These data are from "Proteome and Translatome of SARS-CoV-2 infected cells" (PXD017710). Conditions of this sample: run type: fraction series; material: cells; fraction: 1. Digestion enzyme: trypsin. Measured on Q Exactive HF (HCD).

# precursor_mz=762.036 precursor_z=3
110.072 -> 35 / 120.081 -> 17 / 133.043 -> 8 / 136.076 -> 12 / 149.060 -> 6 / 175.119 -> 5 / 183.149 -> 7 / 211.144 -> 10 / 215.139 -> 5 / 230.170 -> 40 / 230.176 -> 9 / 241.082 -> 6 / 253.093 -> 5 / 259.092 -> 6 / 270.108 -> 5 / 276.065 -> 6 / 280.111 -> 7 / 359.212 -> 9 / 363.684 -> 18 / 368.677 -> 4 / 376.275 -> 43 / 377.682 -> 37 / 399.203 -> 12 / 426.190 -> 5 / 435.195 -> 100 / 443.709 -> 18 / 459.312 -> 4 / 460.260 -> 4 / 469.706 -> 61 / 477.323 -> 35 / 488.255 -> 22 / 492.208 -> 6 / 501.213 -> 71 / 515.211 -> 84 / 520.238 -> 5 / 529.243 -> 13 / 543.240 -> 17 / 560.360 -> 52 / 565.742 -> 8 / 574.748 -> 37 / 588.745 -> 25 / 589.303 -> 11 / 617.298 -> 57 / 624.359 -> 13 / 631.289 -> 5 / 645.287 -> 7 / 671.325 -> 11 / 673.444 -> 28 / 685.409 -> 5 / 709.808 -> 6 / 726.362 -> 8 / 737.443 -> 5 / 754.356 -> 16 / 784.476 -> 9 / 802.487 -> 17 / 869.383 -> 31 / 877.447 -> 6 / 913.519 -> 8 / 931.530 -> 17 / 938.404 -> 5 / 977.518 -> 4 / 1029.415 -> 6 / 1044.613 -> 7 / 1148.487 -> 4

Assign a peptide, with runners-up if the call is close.
#1 [TMT6plex]-EEEHDC[Carbamidomethyl]FLEEIM[Oxidation]TK[TMT6plex] [confident]

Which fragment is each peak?
y1 +K[TMT6plex] = 376.275 | y2 +T = 477.323 | y3 +M[Oxidation] = 624.359 | y4 +I = 737.443 | b1 +[TMT6plex]-E = 359.212 | b2 +E = 488.255 | b3 +E = 617.298 | b4 +H = 754.356 | b4^2 = 377.682 | b5 +D = 869.383 | b5^2 = 435.195 | b6 +C[Carbamidomethyl] = 1029.415 | b6^2 = 515.211 | b7^2 +F = 588.745 | b8^2 +L = 645.287 | b9^2 +E = 709.808 | y2-H2O = 459.312 | y3-CH4SO = 560.360 | y4-CH4SO = 673.444 | y5-CH4SO = 802.487 | y6-CH4SO = 931.530 | y6-H2O = 977.518 | y7-CH4SO = 1044.613 | b4-H2O^2 = 368.677 | b5-H2O^2 = 426.190 | a2 = 460.260 | a3 = 589.303 | a4 = 726.362 | int(EE-H2O) = 241.082 | int(HD) = 253.093 | int(EE) = 259.092 | int(DC[Carbamidomethyl]) = 276.065 | immonium H = 110.072 | immonium F = 120.081 | immonium C(cam) = 133.043 | whole tag = 230.170